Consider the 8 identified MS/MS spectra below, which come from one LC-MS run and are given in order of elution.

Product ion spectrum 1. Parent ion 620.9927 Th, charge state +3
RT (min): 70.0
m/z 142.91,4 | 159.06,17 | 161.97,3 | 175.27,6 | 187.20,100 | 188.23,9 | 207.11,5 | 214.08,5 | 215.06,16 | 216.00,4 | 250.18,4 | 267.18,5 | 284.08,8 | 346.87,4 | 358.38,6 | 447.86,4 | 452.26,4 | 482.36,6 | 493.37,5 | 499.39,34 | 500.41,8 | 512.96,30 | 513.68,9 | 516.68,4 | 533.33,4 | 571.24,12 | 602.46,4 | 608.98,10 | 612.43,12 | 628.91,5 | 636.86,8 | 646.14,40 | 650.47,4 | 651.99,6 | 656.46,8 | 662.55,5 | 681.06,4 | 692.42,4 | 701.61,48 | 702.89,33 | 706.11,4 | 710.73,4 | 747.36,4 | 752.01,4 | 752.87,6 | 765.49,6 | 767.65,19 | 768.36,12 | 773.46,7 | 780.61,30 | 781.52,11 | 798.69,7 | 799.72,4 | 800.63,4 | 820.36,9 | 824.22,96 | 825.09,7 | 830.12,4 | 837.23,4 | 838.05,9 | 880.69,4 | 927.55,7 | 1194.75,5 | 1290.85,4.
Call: TLLDQPEHEWLPQVR
Confidence: 0.99
Other candidates: none close
From protein: Arginine--tRNA ligase (argS, A9W7L3)
Residues: 219-233
Organism: Methylorubrum extorquens
Residues the ladder does not order: D4-Q5, P6-H8, E9-W10, P12-V14
Ions assigned:
m/z 142.91,4 n/a | 159.06,17 W immonium | 161.97,3 n/a | 175.27,6 y1 | 187.20,100 a2 | 188.23,9 n/a | 207.11,5 n/a | 214.08,5 n/a | 215.06,16 b2 | 216.00,4 n/a | 250.18,4 y4^2+ | 267.18,5 n/a | 284.08,8 n/a | 346.87,4 n/a | 358.38,6 n/a | 447.86,4 n/a | 452.26,4 n/a | 482.36,6 y4-NH3 | 493.37,5 n/a | 499.39,34 y4 | 500.41,8 y4 isotope | 512.96,30 n/a | 513.68,9 n/a | 516.68,4 n/a | 533.33,4 n/a | 571.24,12 b5 | 602.46,4 n/a | 608.98,10 n/a | 612.43,12 y5 | 628.91,5 n/a | 636.86,8 n/a | 646.14,40 y10^2+ | 650.47,4 n/a | 651.99,6 n/a | 656.46,8 n/a | 662.55,5 n/a | 681.06,4 n/a | 692.42,4 n/a | 701.61,48 n/a | 702.89,33 n/a | 706.11,4 n/a | 710.73,4 n/a | 747.36,4 n/a | 752.01,4 n/a | 752.87,6 n/a | 765.49,6 n/a | 767.65,19 y12^2+ | 768.36,12 n/a | 773.46,7 n/a | 780.61,30 n/a | 781.52,11 n/a | 798.69,7 n/a | 799.72,4 n/a | 800.63,4 n/a | 820.36,9 n/a | 824.22,96 y13^2+ | 825.09,7 n/a | 830.12,4 n/a | 837.23,4 n/a | 838.05,9 n/a | 880.69,4 y14^2+ | 927.55,7 y7 | 1194.75,5 n/a | 1290.85,4 y10.

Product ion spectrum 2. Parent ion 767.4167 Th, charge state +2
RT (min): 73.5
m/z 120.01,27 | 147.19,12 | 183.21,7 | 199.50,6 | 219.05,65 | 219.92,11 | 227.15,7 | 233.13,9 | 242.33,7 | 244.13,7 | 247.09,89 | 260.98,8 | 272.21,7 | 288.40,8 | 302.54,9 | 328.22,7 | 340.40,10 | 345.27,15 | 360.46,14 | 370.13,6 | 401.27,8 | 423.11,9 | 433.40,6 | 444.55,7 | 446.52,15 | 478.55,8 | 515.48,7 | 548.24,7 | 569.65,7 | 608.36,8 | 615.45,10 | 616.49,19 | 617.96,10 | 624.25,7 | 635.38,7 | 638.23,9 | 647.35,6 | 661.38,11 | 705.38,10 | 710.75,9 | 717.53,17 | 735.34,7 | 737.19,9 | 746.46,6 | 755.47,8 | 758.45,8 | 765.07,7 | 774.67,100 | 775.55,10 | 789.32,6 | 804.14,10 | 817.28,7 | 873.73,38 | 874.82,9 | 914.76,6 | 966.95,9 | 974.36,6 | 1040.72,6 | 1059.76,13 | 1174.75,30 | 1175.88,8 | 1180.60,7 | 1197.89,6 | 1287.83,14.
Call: VFIDGEVGTTGLGIR
Confidence: 0.99
Other candidates: none close
From protein: N-acetyl-gamma-glutamyl-phosphate reductase (argC, A0A1S1P5A1)
Residues: 10-24
Organism: Methylorubrum extorquens
Residues the ladder does not order: V1-F2, G5-E6, G11-L12, I14-R15
Ions assigned:
m/z 120.01,27 F immonium | 147.19,12 n/a | 183.21,7 n/a | 199.50,6 n/a | 219.05,65 a2 | 219.92,11 n/a | 227.15,7 n/a | 233.13,9 n/a | 242.33,7 n/a | 244.13,7 n/a | 247.09,89 b2 | 260.98,8 n/a | 272.21,7 n/a | 288.40,8 y2 | 302.54,9 n/a | 328.22,7 y3-NH3 | 340.40,10 n/a | 345.27,15 y3 | 360.46,14 b3 | 370.13,6 n/a | 401.27,8 n/a | 423.11,9 n/a | 433.40,6 n/a | 444.55,7 n/a | 446.52,15 n/a | 478.55,8 n/a | 515.48,7 y5 | 548.24,7 n/a | 569.65,7 n/a | 608.36,8 n/a | 615.45,10 n/a | 616.49,19 y6 | 617.96,10 n/a | 624.25,7 n/a | 635.38,7 n/a | 638.23,9 n/a | 647.35,6 n/a | 661.38,11 b6 | 705.38,10 n/a | 710.75,9 n/a | 717.53,17 y7 | 735.34,7 n/a | 737.19,9 n/a | 746.46,6 n/a | 755.47,8 n/a | 758.45,8 precursor-H2O^2+ | 765.07,7 n/a | 774.67,100 y8 | 775.55,10 y8 isotope | 789.32,6 n/a | 804.14,10 n/a | 817.28,7 n/a | 873.73,38 y9 | 874.82,9 y9 isotope | 914.76,6 n/a | 966.95,9 n/a | 974.36,6 n/a | 1040.72,6 n/a | 1059.76,13 y11 | 1174.75,30 y12 | 1175.88,8 y12 isotope | 1180.60,7 n/a | 1197.89,6 n/a | 1287.83,14 y13.

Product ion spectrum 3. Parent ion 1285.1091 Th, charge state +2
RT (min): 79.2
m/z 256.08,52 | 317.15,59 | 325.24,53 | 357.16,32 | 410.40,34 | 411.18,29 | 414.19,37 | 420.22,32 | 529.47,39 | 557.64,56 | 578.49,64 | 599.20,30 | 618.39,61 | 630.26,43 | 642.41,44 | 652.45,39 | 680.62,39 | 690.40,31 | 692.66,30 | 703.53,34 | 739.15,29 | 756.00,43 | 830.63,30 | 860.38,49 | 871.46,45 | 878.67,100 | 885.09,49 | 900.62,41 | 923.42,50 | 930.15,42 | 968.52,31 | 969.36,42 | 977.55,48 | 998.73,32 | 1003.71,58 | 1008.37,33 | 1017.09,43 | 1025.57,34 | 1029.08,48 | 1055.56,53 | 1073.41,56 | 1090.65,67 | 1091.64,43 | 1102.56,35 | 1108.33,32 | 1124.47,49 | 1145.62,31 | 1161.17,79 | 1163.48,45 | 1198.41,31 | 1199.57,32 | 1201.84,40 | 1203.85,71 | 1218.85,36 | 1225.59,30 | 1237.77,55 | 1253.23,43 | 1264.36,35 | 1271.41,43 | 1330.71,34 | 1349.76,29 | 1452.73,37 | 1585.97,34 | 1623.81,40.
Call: LADC[Carbamidomethyl]SAAGTVGSEIFIVEGDSAGGSAK
Confidence: 0.90
Other candidates: none close
From protein: DNA topoisomerase 4 subunit B (parE, A0AAX3WA19)
Residues: 454-480
Organism: Methylorubrum extorquens
Residues the ladder does not order: L1-C4, S5-A6, A7-V10, S12-I14, F15-I16, E18-K27
Ions assigned:
m/z 256.08,52 n/a | 317.15,59 n/a | 325.24,53 n/a | 357.16,32 n/a | 410.40,34 n/a | 411.18,29 n/a | 414.19,37 n/a | 420.22,32 n/a | 529.47,39 n/a | 557.64,56 n/a | 578.49,64 n/a | 599.20,30 n/a | 618.39,61 b6 | 630.26,43 n/a | 642.41,44 n/a | 652.45,39 n/a | 680.62,39 n/a | 690.40,31 n/a | 692.66,30 n/a | 703.53,34 n/a | 739.15,29 n/a | 756.00,43 n/a | 830.63,30 n/a | 860.38,49 n/a | 871.46,45 n/a | 878.67,100 y10 | 885.09,49 n/a | 900.62,41 n/a | 923.42,50 n/a | 930.15,42 n/a | 968.52,31 n/a | 969.36,42 n/a | 977.55,48 y11 | 998.73,32 n/a | 1003.71,58 b11 | 1008.37,33 n/a | 1017.09,43 n/a | 1025.57,34 n/a | 1029.08,48 n/a | 1055.56,53 y23^2+ | 1073.41,56 n/a | 1090.65,67 y12 or b12 | 1091.64,43 n/a | 1102.56,35 n/a | 1108.33,32 n/a | 1124.47,49 n/a | 1145.62,31 n/a | 1161.17,79 n/a | 1163.48,45 n/a | 1198.41,31 n/a | 1199.57,32 n/a | 1201.84,40 n/a | 1203.85,71 n/a | 1218.85,36 n/a | 1225.59,30 n/a | 1237.77,55 y13 | 1253.23,43 n/a | 1264.36,35 n/a | 1271.41,43 n/a | 1330.71,34 n/a | 1349.76,29 n/a | 1452.73,37 n/a | 1585.97,34 n/a | 1623.81,40 y17.

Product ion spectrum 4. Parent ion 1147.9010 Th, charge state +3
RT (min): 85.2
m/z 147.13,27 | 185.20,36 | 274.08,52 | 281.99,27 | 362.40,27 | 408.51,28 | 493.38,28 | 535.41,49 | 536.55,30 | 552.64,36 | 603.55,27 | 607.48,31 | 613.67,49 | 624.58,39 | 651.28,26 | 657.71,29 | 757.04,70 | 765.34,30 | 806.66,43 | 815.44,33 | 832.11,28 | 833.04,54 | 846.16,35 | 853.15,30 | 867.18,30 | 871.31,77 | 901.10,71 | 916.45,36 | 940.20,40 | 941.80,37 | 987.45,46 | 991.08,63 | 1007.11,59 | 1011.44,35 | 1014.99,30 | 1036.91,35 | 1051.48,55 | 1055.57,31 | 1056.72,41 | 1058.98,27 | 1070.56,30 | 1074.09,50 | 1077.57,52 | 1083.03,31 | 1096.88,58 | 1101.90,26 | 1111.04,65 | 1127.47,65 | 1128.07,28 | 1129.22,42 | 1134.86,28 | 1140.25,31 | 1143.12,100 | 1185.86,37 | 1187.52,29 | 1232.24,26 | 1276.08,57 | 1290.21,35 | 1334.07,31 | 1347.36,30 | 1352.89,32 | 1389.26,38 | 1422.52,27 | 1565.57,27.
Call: ALEVAEEKEAM[Oxidation]AQFGSADSGASLGDILGAAFNKK
Confidence: 0.90
Other candidates: none close
From protein: 30S ribosomal protein S1 (rpsA, A0A1S1P200)
Residues: 531-564
Organism: Methylorubrum extorquens
Residues the ladder does not order: A1-L2, E3-E7, K8-E9, M11-A12, Q13-F14, G15-S19, G20-A29, A30-K33
Ions assigned:
m/z 147.13,27 y1 | 185.20,36 b2 | 274.08,52 n/a | 281.99,27 n/a | 362.40,27 n/a | 408.51,28 n/a | 493.38,28 n/a | 535.41,49 n/a | 536.55,30 n/a | 552.64,36 n/a | 603.55,27 n/a | 607.48,31 y5 | 613.67,49 n/a | 624.58,39 n/a | 651.28,26 n/a | 657.71,29 n/a | 757.04,70 n/a | 765.34,30 n/a | 806.66,43 n/a | 815.44,33 y25^3+ | 832.11,28 n/a | 833.04,54 n/a | 846.16,35 n/a | 853.15,30 n/a | 867.18,30 n/a | 871.31,77 n/a | 901.10,71 y27^3+ | 916.45,36 n/a | 940.20,40 y20^2+ | 941.80,37 n/a | 987.45,46 n/a | 991.08,63 b19^2+ | 1007.11,59 n/a | 1011.44,35 n/a | 1014.99,30 n/a | 1036.91,35 n/a | 1051.48,55 n/a | 1055.57,31 n/a | 1056.72,41 n/a | 1058.98,27 n/a | 1070.56,30 b10 | 1074.09,50 n/a | 1077.57,52 y22^2+ | 1083.03,31 n/a | 1096.88,58 n/a | 1101.90,26 n/a | 1111.04,65 n/a | 1127.47,65 n/a | 1128.07,28 n/a | 1129.22,42 n/a | 1134.86,28 n/a | 1140.25,31 n/a | 1143.12,100 n/a | 1185.86,37 n/a | 1187.52,29 n/a | 1232.24,26 b25-H2O^2+ | 1276.08,57 n/a | 1290.21,35 n/a | 1334.07,31 n/a | 1347.36,30 n/a | 1352.89,32 n/a | 1389.26,38 n/a | 1422.52,27 n/a | 1565.57,27 n/a.

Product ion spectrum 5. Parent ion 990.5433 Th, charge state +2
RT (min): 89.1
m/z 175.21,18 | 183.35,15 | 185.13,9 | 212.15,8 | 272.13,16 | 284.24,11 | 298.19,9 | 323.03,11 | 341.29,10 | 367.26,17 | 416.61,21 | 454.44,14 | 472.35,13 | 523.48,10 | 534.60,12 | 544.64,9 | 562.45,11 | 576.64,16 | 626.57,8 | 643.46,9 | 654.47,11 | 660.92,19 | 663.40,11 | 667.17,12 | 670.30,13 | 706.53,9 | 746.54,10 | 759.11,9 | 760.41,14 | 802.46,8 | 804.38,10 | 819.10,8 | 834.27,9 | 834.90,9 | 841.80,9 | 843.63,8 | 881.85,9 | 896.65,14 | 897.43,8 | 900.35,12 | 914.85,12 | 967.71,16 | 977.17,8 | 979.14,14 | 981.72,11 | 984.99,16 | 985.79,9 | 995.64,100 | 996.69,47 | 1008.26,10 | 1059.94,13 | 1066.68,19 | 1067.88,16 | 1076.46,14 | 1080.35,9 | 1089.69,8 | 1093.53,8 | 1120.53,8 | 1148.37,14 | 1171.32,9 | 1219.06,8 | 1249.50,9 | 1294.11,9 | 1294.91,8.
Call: LSLSALTDLAPGPEAQGIAR
Confidence: 0.90
Other candidates: none close
Residues the ladder does not order: L1-L3, S4-A5, L6-L9, P11-A19
Ions assigned:
m/z 175.21,18 y1 | 183.35,15 n/a | 185.13,9 n/a | 212.15,8 n/a | 272.13,16 n/a | 284.24,11 n/a | 298.19,9 n/a | 323.03,11 n/a | 341.29,10 y3-H2O | 367.26,17 n/a | 416.61,21 n/a | 454.44,14 b5-H2O | 472.35,13 b5 | 523.48,10 n/a | 534.60,12 n/a | 544.64,9 n/a | 562.45,11 n/a | 576.64,16 n/a | 626.57,8 n/a | 643.46,9 n/a | 654.47,11 n/a | 660.92,19 n/a | 663.40,11 n/a | 667.17,12 n/a | 670.30,13 n/a | 706.53,9 n/a | 746.54,10 n/a | 759.11,9 n/a | 760.41,14 n/a | 802.46,8 n/a | 804.38,10 n/a | 819.10,8 n/a | 834.27,9 y17^2+ | 834.90,9 n/a | 841.80,9 n/a | 843.63,8 n/a | 881.85,9 n/a | 896.65,14 b9-H2O | 897.43,8 n/a | 900.35,12 n/a | 914.85,12 n/a | 967.71,16 b10-H2O | 977.17,8 n/a | 979.14,14 n/a | 981.72,11 precursor-H2O^2+ | 984.99,16 n/a | 985.79,9 n/a | 995.64,100 y10 | 996.69,47 y10 isotope | 1008.26,10 n/a | 1059.94,13 n/a | 1066.68,19 y11 | 1067.88,16 y11 isotope | 1076.46,14 n/a | 1080.35,9 n/a | 1089.69,8 n/a | 1093.53,8 n/a | 1120.53,8 n/a | 1148.37,14 n/a | 1171.32,9 n/a | 1219.06,8 n/a | 1249.50,9 n/a | 1294.11,9 n/a | 1294.91,8 n/a.

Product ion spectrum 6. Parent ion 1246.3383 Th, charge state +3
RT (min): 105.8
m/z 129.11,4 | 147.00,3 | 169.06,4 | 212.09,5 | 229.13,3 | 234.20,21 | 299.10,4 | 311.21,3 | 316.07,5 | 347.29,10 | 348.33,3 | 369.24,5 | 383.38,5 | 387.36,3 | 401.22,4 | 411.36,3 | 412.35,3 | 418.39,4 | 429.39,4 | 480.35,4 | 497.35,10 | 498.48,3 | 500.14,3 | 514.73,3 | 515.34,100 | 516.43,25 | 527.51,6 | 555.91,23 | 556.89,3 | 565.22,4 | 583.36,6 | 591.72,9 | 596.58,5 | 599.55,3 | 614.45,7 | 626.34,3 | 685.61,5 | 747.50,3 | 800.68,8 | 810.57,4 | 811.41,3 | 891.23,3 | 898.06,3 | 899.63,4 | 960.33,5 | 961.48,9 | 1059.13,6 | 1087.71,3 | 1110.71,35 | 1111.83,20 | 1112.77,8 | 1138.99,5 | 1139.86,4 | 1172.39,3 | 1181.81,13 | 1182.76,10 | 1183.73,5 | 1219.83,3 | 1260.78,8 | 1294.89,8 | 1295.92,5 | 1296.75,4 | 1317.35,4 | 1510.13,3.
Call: VESIATYLDLIKDPATSPNSIDVLAPNVDAVPALSK
Confidence: 0.99
Other candidates: none close
Residues the ladder does not order: V1-E2, A5-V23, P26-N27, V28-D29, S35-K36
Ions assigned:
m/z 129.11,4 n/a | 147.00,3 n/a | 169.06,4 n/a | 212.09,5 n/a | 229.13,3 b2 | 234.20,21 y2 | 299.10,4 n/a | 311.21,3 n/a | 316.07,5 b3 | 347.29,10 y3 | 348.33,3 n/a | 369.24,5 n/a | 383.38,5 n/a | 387.36,3 n/a | 401.22,4 n/a | 411.36,3 b4-H2O | 412.35,3 n/a | 418.39,4 y4 | 429.39,4 b4 | 480.35,4 n/a | 497.35,10 y5-H2O | 498.48,3 y5-H2O isotope | 500.14,3 n/a | 514.73,3 n/a | 515.34,100 y5 | 516.43,25 y5 isotope | 527.51,6 n/a | 555.91,23 y11^2+ | 556.89,3 n/a | 565.22,4 n/a | 583.36,6 b6-H2O | 591.72,9 y12^2+ | 596.58,5 n/a | 599.55,3 n/a | 614.45,7 y6 | 626.34,3 n/a | 685.61,5 y7 | 747.50,3 n/a | 800.68,8 n/a | 810.57,4 n/a | 811.41,3 n/a | 891.23,3 n/a | 898.06,3 n/a | 899.63,4 y9 | 960.33,5 n/a | 961.48,9 n/a | 1059.13,6 n/a | 1087.71,3 b10-H2O | 1110.71,35 y11 | 1111.83,20 y11 isotope | 1112.77,8 n/a | 1138.99,5 n/a | 1139.86,4 n/a | 1172.39,3 n/a | 1181.81,13 y12 | 1182.76,10 y12 isotope | 1183.73,5 n/a | 1219.83,3 n/a | 1260.78,8 n/a | 1294.89,8 y13 | 1295.92,5 y13 isotope | 1296.75,4 n/a | 1317.35,4 n/a | 1510.13,3 n/a.

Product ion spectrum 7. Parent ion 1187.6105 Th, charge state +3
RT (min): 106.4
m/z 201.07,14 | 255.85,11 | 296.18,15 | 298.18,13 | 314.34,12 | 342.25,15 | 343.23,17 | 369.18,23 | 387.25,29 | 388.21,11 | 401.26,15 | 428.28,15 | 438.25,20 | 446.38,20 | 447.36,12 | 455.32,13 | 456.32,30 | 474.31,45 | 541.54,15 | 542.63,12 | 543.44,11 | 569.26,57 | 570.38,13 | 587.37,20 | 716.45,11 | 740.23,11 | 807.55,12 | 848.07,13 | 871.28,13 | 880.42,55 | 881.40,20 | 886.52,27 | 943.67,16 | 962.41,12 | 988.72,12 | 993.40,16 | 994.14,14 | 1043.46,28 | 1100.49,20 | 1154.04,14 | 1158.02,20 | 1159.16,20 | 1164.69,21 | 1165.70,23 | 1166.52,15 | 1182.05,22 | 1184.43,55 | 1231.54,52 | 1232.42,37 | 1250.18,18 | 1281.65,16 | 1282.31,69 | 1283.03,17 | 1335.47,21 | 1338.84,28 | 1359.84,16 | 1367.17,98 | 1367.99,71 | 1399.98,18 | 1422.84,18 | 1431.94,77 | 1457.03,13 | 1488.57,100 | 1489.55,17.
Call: ISADSIIEGLTFDDVLLRPAASSVM[Oxidation]PGEVDIASR
Confidence: 0.90
Other candidates: none close
From protein: Inosine-5'-monophosphate dehydrogenase (guaB, A0A1S1P243)
Residues: 4-37
Organism: Methylorubrum extorquens
Residues the ladder does not order: I1-S2, A3-D4, I7-E8, D13-V15, R18-M25, P26-D30, I31-R34
Ions assigned:
m/z 201.07,14 b2 | 255.85,11 n/a | 296.18,15 n/a | 298.18,13 n/a | 314.34,12 n/a | 342.25,15 n/a | 343.23,17 n/a | 369.18,23 b4-H2O | 387.25,29 b4 | 388.21,11 n/a | 401.26,15 n/a | 428.28,15 y4-H2O | 438.25,20 n/a | 446.38,20 y4 | 447.36,12 n/a | 455.32,13 n/a | 456.32,30 b5-H2O | 474.31,45 b5 | 541.54,15 n/a | 542.63,12 n/a | 543.44,11 n/a | 569.26,57 b6-H2O | 570.38,13 b6-H2O isotope | 587.37,20 b6 | 716.45,11 n/a | 740.23,11 n/a | 807.55,12 n/a | 848.07,13 n/a | 871.28,13 n/a | 880.42,55 y17^2+ | 881.40,20 n/a | 886.52,27 b9 | 943.67,16 y9 | 962.41,12 n/a | 988.72,12 n/a | 993.40,16 y19^2+ | 994.14,14 n/a | 1043.46,28 n/a | 1100.49,20 b11 or y21^2+ | 1154.04,14 n/a | 1158.02,20 y22^2+ | 1159.16,20 n/a | 1164.69,21 n/a | 1165.70,23 n/a | 1166.52,15 n/a | 1182.05,22 precursor-H2O^3+ | 1184.43,55 n/a | 1231.54,52 y23^2+ | 1232.42,37 n/a | 1250.18,18 n/a | 1281.65,16 y24^2+ | 1282.31,69 n/a | 1283.03,17 n/a | 1335.47,21 n/a | 1338.84,28 n/a | 1359.84,16 n/a | 1367.17,98 y26^2+ | 1367.99,71 n/a | 1399.98,18 n/a | 1422.84,18 n/a | 1431.94,77 n/a | 1457.03,13 n/a | 1488.57,100 n/a | 1489.55,17 n/a.

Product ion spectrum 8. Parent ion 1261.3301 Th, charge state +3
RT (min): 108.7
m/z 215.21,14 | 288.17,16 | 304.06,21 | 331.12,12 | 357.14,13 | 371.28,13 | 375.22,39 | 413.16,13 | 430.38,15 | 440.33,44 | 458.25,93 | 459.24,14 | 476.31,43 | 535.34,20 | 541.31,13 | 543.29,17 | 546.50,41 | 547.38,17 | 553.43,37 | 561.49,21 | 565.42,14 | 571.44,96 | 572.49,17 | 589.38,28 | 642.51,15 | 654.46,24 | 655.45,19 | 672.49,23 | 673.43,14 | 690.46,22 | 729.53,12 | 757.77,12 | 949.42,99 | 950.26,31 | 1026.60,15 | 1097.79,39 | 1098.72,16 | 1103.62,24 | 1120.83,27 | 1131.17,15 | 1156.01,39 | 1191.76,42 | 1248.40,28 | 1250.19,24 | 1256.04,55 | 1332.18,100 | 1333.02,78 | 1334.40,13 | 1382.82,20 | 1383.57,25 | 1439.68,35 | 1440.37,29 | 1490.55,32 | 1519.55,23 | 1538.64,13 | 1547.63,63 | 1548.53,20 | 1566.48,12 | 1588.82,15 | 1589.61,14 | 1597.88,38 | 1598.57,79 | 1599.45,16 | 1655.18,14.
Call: STDATITGGTNTPALAAASAIPAEEIDRLTDDIVVALK
Confidence: 0.90
Other candidates: none close
From protein: SUF system Fe-S cluster assembly protein (BK022_19175, A0A1S1P2B2)
Residues: 2-39
Organism: Methylorubrum extorquens
Residues the ladder does not order: S1-D3, G8-T10, N11-T12, P13-A16, A17-I21, P22-D31, I33-V34, A36-K38
Ions assigned:
m/z 215.21,14 n/a | 288.17,16 n/a | 304.06,21 b3 | 331.12,12 y3 | 357.14,13 b4-H2O | 371.28,13 n/a | 375.22,39 b4 | 413.16,13 n/a | 430.38,15 y4 | 440.33,44 n/a | 458.25,93 b5-H2O | 459.24,14 b5-H2O isotope | 476.31,43 b5 | 535.34,20 n/a | 541.31,13 n/a | 543.29,17 n/a | 546.50,41 n/a | 547.38,17 n/a | 553.43,37 n/a | 561.49,21 n/a | 565.42,14 n/a | 571.44,96 b6-H2O | 572.49,17 b6-H2O isotope | 589.38,28 b6 | 642.51,15 y6 | 654.46,24 n/a | 655.45,19 n/a | 672.49,23 b7-H2O | 673.43,14 b7-H2O isotope | 690.46,22 b7 | 729.53,12 b8-H2O | 757.77,12 y7 | 949.42,99 y17^2+ | 950.26,31 n/a | 1026.60,15 n/a | 1097.79,39 n/a | 1098.72,16 n/a | 1103.62,24 b12-NH3 | 1120.83,27 n/a | 1131.17,15 n/a | 1156.01,39 y22^2+ | 1191.76,42 n/a | 1248.40,28 n/a | 1250.19,24 n/a | 1256.04,55 n/a | 1332.18,100 y26^2+ | 1333.02,78 n/a | 1334.40,13 n/a | 1382.82,20 n/a | 1383.57,25 n/a | 1439.68,35 y28^2+ | 1440.37,29 n/a | 1490.55,32 n/a | 1519.55,23 n/a | 1538.64,13 n/a | 1547.63,63 n/a | 1548.53,20 n/a | 1566.48,12 n/a | 1588.82,15 n/a | 1589.61,14 n/a | 1597.88,38 n/a | 1598.57,79 n/a | 1599.45,16 n/a | 1655.18,14 n/a.

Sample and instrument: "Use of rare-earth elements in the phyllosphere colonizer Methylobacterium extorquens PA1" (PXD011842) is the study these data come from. The sample originates from Methylorubrum extorquens PA1. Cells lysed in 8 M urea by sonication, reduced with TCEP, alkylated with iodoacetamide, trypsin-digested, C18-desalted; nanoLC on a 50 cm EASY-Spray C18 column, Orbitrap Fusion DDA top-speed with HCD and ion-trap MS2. The sample: strain: PA1; material: bacterial cells. Proteolysis was carried out with trypsin. The instrument in this experiment was Orbitrap Fusion; ions were fragmented by HCD. Fragment masses are of low resolution, good to about 0.5 m/z.